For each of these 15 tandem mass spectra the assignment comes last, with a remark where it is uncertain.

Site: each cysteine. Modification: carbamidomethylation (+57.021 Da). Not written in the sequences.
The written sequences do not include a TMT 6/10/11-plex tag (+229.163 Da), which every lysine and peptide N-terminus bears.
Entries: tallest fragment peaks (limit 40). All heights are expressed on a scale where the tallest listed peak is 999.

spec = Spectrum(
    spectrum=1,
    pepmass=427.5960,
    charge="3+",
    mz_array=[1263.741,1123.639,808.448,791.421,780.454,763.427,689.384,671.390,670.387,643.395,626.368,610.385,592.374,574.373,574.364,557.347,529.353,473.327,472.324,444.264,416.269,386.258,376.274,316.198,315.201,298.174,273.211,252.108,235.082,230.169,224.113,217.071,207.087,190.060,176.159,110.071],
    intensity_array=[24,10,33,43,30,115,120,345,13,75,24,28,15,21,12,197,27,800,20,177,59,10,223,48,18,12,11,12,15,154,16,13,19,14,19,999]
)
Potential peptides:
* DVLNHPK (prob. 85%)
Fragment ions: immonium H = 110.071, internal NH-CO = 224.113, whole tag = 230.169, internal NH = 252.108, y1 = 376.274, a2 = 416.269, b2 = 444.264, y2 = 473.327, a3 = 529.353, b3 = 557.347, y3-H2O = 592.374, y3 = 610.385, a4 = 643.395, b4 = 671.390, a5 = 780.454, b5-NH3 = 791.421, b5 = 808.448

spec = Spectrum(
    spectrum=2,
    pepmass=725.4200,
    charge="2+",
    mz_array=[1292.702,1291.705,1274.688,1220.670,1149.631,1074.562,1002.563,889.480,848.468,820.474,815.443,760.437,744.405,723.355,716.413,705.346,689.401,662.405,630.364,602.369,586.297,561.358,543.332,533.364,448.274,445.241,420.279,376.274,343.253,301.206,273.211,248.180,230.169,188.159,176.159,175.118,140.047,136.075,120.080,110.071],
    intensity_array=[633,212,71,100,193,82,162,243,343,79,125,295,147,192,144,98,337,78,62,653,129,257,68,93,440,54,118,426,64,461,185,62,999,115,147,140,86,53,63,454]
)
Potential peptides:
* AFLEASPEK (prob. 98%)
Fragment ions: immonium F = 120.080, whole tag = 230.169, a1 = 273.211, b1 = 301.206, y1 = 376.274, a2 = 420.279, y6^2 = 445.241, b2 = 448.274, a3 = 533.364, b3 = 561.358, y3 = 602.369, y4 = 689.401, parent-H2O^2 = 716.413, y5 = 760.437, a6 = 820.474, b6 = 848.468, y6 = 889.480, y7 = 1002.563, b8 = 1074.562, y8 = 1149.631

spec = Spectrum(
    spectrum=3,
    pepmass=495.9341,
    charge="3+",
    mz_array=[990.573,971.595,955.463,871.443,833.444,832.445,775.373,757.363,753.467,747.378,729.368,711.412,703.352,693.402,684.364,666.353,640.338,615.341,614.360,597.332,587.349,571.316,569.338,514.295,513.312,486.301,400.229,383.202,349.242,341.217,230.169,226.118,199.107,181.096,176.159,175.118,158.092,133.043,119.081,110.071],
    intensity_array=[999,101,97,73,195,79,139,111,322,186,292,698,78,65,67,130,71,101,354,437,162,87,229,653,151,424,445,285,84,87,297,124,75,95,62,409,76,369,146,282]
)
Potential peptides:
* FHTCPTLPQR (prob. 99%)
Fragment ions: immonium H = 110.071, immonium C(cam) = 133.043, y1-NH3 = 158.092, y1 = 175.118, internal PT-H2O = 181.096, internal PT = 199.107, internal PQ = 226.118, whole tag = 230.169, a1 = 349.242, y3-NH3 = 383.202, y3 = 400.229, a2 = 486.301, y4 = 513.312, b2 = 514.295, a3 = 587.349, b3-H2O = 597.332, y5 = 614.360, b3 = 615.341, y6-H2O = 693.402, y6 = 711.412, a4 = 747.378, b4-H2O = 757.363, b4 = 775.373, y7 = 871.443, b6-H2O = 955.463

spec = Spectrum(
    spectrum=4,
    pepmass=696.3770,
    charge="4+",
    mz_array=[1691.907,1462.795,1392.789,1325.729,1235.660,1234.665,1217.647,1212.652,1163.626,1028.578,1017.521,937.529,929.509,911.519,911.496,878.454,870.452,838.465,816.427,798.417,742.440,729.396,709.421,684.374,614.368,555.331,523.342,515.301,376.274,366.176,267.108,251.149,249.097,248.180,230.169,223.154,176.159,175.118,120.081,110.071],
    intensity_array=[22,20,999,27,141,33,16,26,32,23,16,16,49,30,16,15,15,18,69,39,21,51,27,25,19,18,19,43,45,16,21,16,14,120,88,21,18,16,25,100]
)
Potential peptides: none found

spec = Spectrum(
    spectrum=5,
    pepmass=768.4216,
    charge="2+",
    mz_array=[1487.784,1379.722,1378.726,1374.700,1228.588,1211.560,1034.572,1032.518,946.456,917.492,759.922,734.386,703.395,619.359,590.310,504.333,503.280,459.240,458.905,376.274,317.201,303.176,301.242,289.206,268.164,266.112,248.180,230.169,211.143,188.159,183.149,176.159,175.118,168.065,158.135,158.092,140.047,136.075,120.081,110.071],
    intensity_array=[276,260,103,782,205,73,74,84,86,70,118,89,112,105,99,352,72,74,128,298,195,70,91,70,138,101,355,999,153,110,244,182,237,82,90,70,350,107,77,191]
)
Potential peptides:
* SWSLVDDGAK (prob. 90%)
Fragment ions: whole tag = 230.169, a1 = 289.206, b1 = 317.201, y1 = 376.274, b2 = 503.280, y3 = 504.333, b3 = 590.310, y4 = 619.359, b4 = 703.395, y5 = 734.386, b6 = 917.492, b7 = 1032.518

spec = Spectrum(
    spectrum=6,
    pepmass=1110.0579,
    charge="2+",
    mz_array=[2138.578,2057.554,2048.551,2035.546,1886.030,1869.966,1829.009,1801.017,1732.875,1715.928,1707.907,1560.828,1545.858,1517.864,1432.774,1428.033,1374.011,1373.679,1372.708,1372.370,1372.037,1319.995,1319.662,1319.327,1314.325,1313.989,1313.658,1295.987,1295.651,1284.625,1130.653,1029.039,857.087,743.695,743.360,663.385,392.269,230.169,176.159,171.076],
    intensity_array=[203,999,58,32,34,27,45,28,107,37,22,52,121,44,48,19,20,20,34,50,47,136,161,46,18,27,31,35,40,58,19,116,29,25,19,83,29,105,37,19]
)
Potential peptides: none found

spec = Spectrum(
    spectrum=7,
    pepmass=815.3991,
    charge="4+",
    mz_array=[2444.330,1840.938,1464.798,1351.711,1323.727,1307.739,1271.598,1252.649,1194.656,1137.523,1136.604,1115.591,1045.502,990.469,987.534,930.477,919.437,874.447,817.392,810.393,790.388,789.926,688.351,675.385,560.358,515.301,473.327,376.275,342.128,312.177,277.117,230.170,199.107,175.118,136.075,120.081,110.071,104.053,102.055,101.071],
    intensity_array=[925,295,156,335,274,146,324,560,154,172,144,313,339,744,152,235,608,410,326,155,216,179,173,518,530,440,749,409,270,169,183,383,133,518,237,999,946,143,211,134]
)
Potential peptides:
* GLDFPDIQHVINFDM[Oxidation]PEDIENYVHR (prob. 99%)
Fragment ions: immonium Q = 101.071, immonium E = 102.055, immonium M = 104.053, immonium H = 110.071, immonium F = 120.081, immonium Y = 136.075, y1 = 175.118, whole tag = 230.170, y2 = 312.177, internal PED = 342.128, b3 = 515.301, y5 = 688.351, b12^2 = 789.926, y6 = 817.392, b6 = 874.447, y7 = 930.477, b7 = 987.534, y8 = 1045.502, b8 = 1115.591, b9 = 1252.649, y10 = 1271.598, a10 = 1323.727, b10 = 1351.711, b11 = 1464.798, b14 = 1840.938

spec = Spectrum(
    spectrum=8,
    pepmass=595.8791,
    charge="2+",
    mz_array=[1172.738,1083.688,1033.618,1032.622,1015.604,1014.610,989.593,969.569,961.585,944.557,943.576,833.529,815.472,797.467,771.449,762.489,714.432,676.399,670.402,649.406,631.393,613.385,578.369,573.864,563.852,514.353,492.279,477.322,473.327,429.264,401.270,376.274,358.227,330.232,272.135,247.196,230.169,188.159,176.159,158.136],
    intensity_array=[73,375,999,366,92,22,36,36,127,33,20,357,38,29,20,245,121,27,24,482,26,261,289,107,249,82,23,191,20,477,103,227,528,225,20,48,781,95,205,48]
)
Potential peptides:
* QAIATTK (prob. 95%)
Fragment ions: whole tag = 230.169, a1 = 330.232, b1 = 358.227, y1 = 376.274, a2 = 401.270, b2 = 429.264, y2 = 477.322, a3 = 514.353, y3 = 578.369, b4 = 613.385, y4-H2O = 631.393, y4 = 649.406, b5 = 714.432, y5 = 762.489, b6-H2O = 797.467, b6 = 815.472, y6 = 833.529

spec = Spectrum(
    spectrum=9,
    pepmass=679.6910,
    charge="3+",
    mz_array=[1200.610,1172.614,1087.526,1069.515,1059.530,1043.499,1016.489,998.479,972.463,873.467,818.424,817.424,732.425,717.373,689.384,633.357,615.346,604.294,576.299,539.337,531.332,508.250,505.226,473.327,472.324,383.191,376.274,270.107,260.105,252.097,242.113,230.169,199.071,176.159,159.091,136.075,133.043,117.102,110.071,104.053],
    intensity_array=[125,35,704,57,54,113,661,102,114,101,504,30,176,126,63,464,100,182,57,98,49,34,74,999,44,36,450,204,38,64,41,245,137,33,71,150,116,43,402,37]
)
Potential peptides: none found

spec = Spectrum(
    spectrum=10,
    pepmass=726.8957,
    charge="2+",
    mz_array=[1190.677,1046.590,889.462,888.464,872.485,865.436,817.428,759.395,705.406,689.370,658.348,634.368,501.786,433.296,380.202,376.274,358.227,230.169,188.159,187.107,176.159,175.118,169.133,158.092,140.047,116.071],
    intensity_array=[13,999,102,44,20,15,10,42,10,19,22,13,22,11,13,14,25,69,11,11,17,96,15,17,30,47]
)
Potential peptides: no confident match

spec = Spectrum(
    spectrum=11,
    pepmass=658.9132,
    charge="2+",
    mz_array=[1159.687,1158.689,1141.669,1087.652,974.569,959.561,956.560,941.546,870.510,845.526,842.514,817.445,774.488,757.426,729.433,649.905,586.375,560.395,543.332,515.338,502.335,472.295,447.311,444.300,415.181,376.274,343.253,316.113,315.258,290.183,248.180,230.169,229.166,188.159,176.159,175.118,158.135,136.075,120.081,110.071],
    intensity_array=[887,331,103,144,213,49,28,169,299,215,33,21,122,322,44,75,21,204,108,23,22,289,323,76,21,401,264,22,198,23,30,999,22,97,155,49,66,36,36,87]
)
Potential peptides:
* LEADVLAK (prob. 85%)
Fragment ions: whole tag = 230.169, a1 = 315.258, internal EAD = 316.113, b1 = 343.253, y1 = 376.274, internal EADV = 415.181, a2 = 444.300, y2 = 447.311, b2 = 472.295, a3 = 515.338, b3 = 543.332, y3 = 560.395, parent-H2O^2 = 649.905, a5 = 729.433, b5 = 757.426, y5 = 774.488, a6 = 842.514, y6 = 845.526, b6 = 870.510, b7 = 941.546, y7-H2O = 956.560, y7 = 974.569

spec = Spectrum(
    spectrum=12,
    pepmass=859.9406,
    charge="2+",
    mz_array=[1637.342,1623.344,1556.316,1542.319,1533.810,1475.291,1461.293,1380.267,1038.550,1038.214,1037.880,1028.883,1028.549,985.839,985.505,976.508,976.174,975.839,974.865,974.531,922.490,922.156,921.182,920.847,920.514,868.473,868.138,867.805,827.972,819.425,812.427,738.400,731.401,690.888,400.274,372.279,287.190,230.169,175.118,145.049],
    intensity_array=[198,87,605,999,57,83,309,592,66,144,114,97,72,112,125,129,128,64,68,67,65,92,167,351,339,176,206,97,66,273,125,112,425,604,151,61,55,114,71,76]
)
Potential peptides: no confident match

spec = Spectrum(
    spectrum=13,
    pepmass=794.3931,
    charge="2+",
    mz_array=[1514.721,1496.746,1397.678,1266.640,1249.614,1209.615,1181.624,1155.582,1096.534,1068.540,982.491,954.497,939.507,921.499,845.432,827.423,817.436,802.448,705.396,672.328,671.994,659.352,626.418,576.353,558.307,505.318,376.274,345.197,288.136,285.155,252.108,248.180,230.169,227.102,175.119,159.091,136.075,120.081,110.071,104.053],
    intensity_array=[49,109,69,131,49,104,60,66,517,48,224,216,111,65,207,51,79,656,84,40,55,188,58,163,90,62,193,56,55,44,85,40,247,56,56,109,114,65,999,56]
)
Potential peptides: no peptide assigned

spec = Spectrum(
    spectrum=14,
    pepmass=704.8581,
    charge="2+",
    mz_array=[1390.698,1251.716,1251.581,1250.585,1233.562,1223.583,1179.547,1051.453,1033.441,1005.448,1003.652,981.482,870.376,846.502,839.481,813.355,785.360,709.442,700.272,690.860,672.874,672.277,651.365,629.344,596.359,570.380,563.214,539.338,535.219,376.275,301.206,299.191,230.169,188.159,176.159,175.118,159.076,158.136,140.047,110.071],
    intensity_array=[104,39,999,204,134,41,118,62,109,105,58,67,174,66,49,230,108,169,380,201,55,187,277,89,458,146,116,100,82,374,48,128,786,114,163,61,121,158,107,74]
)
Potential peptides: none found

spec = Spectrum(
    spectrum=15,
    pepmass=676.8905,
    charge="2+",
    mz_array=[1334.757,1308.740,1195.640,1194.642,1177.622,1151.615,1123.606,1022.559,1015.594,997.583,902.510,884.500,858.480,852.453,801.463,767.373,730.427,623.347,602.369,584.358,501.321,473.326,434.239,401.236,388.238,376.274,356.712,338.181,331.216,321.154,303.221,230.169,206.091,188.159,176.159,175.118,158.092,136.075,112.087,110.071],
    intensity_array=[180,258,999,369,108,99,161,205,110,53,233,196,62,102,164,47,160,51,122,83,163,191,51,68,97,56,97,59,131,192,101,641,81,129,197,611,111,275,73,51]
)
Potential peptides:
* TDASYLPK (prob. 45%)
Fragment ions: immonium Y = 136.075, whole tag = 230.169, a1 = 303.221, b1 = 331.216, y1 = 376.274, y2 = 473.326, b5 = 767.373, y7 = 1022.559

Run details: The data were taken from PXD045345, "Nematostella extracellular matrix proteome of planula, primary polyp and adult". organism=Nematostella vectensis. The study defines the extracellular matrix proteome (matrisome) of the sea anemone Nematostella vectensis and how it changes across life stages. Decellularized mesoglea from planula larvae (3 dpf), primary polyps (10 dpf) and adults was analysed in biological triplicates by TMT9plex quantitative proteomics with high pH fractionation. Cleaved with trypsin. The experiment used Q Exactive as its mass spectrometer.